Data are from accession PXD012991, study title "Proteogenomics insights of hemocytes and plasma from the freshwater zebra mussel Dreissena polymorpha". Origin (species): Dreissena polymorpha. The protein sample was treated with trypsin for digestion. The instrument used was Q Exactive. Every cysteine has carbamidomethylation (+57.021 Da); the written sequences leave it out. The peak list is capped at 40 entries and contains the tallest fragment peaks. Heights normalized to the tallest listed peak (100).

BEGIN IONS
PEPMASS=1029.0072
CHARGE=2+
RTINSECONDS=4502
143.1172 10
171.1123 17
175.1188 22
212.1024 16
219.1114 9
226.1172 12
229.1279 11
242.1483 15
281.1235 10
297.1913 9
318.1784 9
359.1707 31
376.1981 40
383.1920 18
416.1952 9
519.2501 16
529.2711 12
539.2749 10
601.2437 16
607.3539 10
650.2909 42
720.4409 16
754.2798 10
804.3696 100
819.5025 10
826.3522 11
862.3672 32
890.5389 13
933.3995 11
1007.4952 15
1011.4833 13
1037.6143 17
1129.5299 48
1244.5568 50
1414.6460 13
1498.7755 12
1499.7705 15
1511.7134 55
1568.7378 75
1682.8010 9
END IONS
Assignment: K[Carbamyl]GFIGPGIDVPAPDMGTGER, probability 0.75 / [Carbamyl]-KGFIGPGIDVPAPDMGTGER, probability 0.10
Localization is not certain.
Protein: glutamate dehydrogenase [NAD(P)(+)] (DPMN_024306, A0A9D4LPJ0) | Protein's organism: Dreissena polymorpha | Measured neutral mass: 2056.000 Da
Ion assignments under the best match:
- 143.1172: internal IG-CO
- 171.1123: internal IG
- 175.1188: y1+
- 212.1024: b2-NH3+
- 229.1279: b2+
- 318.1784: internal GFI
- 359.1707: b3-NH3+
- 376.1981: b3+
- 383.1920: internal PGID
- 519.2501: y5+
- 529.2711: b5-NH3+
- 650.2909: y6+
- 862.3672: y8+
- 933.3995: y9+
- 1129.5299: y11+
- 1244.5568: y12+
- 1414.6460: y14+
- 1511.7134: y15+
- 1568.7378: y16+